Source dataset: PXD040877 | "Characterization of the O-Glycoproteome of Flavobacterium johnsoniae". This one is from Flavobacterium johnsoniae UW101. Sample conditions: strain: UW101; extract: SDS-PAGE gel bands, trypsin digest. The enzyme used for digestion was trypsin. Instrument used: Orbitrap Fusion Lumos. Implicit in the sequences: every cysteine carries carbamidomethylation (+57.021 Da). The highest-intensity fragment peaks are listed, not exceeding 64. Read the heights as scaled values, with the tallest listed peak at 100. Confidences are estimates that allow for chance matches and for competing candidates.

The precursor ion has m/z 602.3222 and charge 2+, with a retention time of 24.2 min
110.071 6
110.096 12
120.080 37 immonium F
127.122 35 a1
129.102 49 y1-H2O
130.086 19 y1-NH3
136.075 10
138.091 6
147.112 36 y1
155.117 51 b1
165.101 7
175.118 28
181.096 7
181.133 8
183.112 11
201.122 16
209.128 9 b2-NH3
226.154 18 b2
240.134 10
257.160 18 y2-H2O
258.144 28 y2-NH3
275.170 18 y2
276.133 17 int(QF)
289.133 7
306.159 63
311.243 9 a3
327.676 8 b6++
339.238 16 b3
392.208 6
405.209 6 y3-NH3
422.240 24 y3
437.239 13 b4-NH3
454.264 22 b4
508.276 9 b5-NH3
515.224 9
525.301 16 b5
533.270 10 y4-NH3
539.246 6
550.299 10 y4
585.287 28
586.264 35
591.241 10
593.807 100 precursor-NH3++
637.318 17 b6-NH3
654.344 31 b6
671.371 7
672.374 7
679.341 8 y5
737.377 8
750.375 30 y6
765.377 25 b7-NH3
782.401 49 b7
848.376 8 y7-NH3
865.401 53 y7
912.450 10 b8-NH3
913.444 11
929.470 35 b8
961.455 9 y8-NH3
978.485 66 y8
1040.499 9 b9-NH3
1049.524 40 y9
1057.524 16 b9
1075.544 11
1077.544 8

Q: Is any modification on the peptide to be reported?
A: Yes, the peptide carries an acetaldehyde adduct on the N-terminus.

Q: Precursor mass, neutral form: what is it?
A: It is 1202.630 Da, since (m/z − 1.00728) × 2 gives that value.

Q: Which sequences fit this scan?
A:
1) [Delta:H(2)C(2)]-KAIDAEQFQK (confidence 90%)

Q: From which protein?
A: TPR repeat-containing protein (Fjoh_0488, A5FMN9), residues 28 to 37.

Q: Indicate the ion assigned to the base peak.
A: m/z 593.807 is due to precursor-NH3++, that is, the whole peptide after loss of ammonia.

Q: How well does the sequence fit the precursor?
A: Referenced to the computed m/z of 602.3220, the error is +0.3 ppm.

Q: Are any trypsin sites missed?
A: Cleavage was missed after K1, for a total of 1.